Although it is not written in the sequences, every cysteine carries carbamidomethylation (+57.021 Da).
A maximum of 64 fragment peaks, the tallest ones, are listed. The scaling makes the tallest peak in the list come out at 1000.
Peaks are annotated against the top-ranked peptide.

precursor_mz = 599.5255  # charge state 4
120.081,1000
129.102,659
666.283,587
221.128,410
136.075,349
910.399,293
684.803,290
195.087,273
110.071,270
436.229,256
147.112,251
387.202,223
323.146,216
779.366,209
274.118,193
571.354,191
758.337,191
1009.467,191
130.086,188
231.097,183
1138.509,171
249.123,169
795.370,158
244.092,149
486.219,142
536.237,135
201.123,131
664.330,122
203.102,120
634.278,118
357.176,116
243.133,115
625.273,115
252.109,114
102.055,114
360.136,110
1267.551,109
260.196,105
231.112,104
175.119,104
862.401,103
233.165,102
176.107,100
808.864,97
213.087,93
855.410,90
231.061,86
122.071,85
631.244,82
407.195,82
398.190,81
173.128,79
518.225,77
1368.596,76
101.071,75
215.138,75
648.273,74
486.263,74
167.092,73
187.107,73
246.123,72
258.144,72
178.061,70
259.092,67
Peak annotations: y1 +K = 147.112; y3 +ME = 407.195; y4 +E = 536.237; y5 +K = 664.330; y6 +M = 795.370; y6^2 = 398.190; y7 +D = 910.399; y8 +V = 1009.467; y9 +E = 1138.509; y10 +E = 1267.551; y10^2 = 634.278; y11 +T = 1368.596; y11^2 = 684.803; y12^2 +F = 758.337; y13^2 +T = 808.864; b2 +GH = 195.087; b3 +G = 252.109; b4 +A = 323.146; b5 +I = 436.229; b7 +N[Deamidated]D = 666.283; b8 +L = 779.366; y1-H2O = 129.102; y1-NH3 = 130.086; y2-H2O = 258.144; y4-H2O = 518.225; y10-H2O^2 = 625.273; b7-H2O = 648.273; b9-H2O = 862.401; a2 = 167.092; internal-TE-CO = 203.102; internal-TE-H2O = 213.087; internal-LT = 215.138; internal-TF-CO = 221.128; internal-N[Deamidated]D = 231.061; internal-TE = 231.097; internal-TF-H2O = 231.112; internal-TF = 249.123; internal-EE = 259.092; internal-GAIN[Deamidated] = 357.176; Imm-E = 102.055; Imm-H = 110.071; Imm-F = 120.081
Putative IDs:
- GHGAIN[Deamidated]DLTFTEEVDMKEMEK	fairly confident
Modifications: deamidation on N6; Molecular formula: C101H159N25O38S2; Calculated monoisotopic mass: 2394.0719 Da; Error: +0.4 ppm; Explained intensity: 75%; Cleavages seen: 17 of 20; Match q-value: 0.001; Order taken from the database: G1-H2, N6-D7, M19-E20

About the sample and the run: The proteins underwent trypsin digestion. Mass spectrometer: Q Exactive HF-X.